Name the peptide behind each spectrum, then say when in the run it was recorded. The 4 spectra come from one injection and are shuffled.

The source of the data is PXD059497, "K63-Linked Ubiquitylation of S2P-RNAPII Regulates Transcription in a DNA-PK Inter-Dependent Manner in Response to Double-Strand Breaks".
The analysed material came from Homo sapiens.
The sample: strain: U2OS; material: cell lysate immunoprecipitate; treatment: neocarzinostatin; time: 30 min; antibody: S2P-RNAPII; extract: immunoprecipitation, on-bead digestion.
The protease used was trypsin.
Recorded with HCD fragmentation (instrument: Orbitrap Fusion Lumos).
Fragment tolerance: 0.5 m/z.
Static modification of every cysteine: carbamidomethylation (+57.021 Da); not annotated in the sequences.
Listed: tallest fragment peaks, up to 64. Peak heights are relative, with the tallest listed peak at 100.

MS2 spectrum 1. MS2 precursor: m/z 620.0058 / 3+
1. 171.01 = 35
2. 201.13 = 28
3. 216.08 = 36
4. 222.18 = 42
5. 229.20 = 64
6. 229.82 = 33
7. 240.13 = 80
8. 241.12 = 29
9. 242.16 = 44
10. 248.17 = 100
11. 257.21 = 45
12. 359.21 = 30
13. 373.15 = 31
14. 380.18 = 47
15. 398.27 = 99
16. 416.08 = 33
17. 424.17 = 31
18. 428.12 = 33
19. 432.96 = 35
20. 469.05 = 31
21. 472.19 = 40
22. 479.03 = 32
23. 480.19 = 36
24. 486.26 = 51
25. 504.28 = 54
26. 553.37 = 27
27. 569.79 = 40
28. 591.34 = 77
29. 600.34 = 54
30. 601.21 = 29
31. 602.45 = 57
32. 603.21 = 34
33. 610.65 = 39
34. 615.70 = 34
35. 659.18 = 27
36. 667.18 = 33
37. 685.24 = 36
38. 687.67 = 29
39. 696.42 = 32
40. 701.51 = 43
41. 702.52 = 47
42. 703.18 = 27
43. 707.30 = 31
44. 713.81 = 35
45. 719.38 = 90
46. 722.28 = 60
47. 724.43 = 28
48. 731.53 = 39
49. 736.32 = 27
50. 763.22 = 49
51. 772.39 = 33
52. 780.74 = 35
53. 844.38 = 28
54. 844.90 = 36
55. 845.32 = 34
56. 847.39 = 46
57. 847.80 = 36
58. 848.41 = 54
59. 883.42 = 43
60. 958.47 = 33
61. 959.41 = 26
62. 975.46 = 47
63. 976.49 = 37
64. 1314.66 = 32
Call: GLKVEENIQKQSQQTK (confidence 99%)
Annotated peaks:
248.17  y2+
359.21  y3-NH3+
398.27  b4+
504.28  y4+
591.34  y5+
719.38  y6+
780.74  y13++
844.90  y14++
847.39  y7+
883.42  b8+
975.46  y8+
976.49  y8+ isotope
Retention time: 7.4 min

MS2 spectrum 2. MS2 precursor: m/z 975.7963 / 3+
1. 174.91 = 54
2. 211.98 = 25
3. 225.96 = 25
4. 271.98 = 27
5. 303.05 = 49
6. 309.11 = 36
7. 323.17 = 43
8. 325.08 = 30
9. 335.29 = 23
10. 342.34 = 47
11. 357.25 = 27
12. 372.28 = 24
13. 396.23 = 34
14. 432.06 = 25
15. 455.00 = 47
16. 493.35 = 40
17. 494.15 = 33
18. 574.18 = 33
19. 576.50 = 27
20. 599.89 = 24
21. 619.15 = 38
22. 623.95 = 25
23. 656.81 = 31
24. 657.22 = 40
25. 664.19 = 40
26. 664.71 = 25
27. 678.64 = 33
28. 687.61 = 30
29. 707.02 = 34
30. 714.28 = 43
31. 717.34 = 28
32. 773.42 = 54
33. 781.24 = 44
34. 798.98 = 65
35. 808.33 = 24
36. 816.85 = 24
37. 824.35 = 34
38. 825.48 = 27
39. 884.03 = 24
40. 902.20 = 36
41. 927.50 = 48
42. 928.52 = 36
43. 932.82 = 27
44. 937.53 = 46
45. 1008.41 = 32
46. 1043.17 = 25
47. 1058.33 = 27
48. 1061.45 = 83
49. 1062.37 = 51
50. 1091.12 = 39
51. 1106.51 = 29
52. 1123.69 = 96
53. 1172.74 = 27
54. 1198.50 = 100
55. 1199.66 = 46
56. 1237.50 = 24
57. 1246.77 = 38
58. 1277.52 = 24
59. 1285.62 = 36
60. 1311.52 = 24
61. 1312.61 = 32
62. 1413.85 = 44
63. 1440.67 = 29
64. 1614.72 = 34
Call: QRFMFNIADGGFTELHSLWQNEER (confidence 99%)
Annotated peaks:
174.91  y1+
432.06  b3+
599.89  y9++
798.98  b14-H2O++
808.33  b14++
824.35  b6+
902.20  y15++
932.82  b16++
937.53  b7+
1008.41  b8+
1061.45  y8+
1062.37  y8+ isotope
1106.51  b9-NH3+
1123.69  b9+
1198.50  y9+
1199.66  y9+ isotope
1237.50  b11+
1311.52  y10+
1440.67  y11+
1614.72  b14+
Retention time: 74.6 min

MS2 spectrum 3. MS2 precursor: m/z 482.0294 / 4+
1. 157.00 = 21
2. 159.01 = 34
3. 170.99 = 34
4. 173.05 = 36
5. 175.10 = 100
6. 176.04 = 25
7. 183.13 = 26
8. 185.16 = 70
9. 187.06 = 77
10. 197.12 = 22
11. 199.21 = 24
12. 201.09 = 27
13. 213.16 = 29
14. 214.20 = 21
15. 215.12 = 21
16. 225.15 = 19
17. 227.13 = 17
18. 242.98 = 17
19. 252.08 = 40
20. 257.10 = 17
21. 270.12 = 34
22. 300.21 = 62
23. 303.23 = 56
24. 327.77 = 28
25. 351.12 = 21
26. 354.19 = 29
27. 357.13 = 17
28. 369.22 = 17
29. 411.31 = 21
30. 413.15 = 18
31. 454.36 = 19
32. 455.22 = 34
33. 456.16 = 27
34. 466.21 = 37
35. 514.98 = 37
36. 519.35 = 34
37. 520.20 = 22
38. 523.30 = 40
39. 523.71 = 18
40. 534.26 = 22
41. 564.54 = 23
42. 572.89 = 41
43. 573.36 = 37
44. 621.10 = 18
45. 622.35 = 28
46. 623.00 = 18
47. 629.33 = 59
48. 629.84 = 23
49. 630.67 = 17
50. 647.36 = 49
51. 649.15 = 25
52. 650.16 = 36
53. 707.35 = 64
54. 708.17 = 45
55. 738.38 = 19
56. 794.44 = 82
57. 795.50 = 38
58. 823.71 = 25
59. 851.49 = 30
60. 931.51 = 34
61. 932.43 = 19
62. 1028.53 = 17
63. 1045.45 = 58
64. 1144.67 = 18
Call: IGELVGVLVNHFKSEKR (confidence 99%)
Annotated peaks:
170.99  b2+
175.10  y1+
300.21  b3+
303.23  y2+
413.15  b4+
519.35  y4+
523.30  y8++
572.89  y9++
629.33  y10++
647.36  y5+
707.35  y12++
738.38  b14-H2O++
794.44  y6+
795.50  y6+ isotope
931.51  y7+
932.43  y7+ isotope
1028.53  y8-NH3+
1045.45  y8+
1144.67  y9+
Retention time: 53.4 min

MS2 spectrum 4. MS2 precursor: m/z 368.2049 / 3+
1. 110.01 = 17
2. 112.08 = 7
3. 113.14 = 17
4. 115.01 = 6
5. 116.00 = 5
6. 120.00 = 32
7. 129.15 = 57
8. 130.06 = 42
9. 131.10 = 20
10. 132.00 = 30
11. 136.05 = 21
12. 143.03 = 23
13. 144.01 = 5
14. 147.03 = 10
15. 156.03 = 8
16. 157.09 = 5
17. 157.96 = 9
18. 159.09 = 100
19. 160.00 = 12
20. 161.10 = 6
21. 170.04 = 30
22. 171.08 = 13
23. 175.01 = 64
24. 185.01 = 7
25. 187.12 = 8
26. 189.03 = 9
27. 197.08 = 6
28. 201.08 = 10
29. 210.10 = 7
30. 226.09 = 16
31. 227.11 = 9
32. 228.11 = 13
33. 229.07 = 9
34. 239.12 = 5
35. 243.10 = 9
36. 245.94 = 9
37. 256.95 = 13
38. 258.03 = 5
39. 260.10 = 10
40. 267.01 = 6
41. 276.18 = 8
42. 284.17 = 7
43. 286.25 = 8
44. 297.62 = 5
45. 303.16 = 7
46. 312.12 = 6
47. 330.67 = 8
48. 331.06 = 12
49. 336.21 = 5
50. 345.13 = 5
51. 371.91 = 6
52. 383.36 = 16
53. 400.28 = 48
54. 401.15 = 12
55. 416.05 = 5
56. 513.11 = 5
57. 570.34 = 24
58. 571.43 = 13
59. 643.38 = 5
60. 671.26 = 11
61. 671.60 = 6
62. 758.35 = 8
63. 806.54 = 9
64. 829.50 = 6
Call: GTWSTGLPKR (confidence 99%)
Annotated peaks:
175.01  y1+
267.01  b5++
303.16  y2+
336.21  y6++
345.13  b3+
400.28  y3+
401.15  y3+ isotope
570.34  y5+
671.26  y6+
758.35  y7+
Retention time: 11.9 min